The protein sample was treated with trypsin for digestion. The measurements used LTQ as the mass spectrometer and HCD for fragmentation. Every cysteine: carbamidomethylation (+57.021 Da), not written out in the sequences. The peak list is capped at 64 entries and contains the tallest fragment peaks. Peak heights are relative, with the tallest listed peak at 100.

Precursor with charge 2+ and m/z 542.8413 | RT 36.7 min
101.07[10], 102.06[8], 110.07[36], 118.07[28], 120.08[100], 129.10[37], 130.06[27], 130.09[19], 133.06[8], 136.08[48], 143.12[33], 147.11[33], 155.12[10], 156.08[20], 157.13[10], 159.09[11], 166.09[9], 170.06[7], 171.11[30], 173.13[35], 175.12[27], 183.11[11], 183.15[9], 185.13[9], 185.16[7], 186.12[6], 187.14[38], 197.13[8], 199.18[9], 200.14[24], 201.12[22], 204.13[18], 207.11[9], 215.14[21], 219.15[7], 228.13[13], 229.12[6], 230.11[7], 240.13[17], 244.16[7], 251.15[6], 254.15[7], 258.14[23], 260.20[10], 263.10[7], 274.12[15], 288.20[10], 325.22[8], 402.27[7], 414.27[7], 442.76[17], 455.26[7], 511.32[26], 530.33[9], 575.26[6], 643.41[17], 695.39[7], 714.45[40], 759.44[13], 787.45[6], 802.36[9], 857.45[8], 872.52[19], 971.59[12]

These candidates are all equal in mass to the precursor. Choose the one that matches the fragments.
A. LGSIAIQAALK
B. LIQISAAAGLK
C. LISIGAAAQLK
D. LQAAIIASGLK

A, namely LGSIAIQAALK. Match counts for b and y ions: 10 for A, 4 for B, 4 for C and 3 for D.

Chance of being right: 0.99
Labelled peaks:
101.07	Imm-Q
129.10	y1-H2O
130.09	y1-NH3
143.12	a2
147.11	y1
171.11	b2
240.13	b3-H2O
258.14	b3
260.20	y2
402.27	y4
414.27	y8++
530.33	y5
643.41	y6
714.45	y7
971.59	y10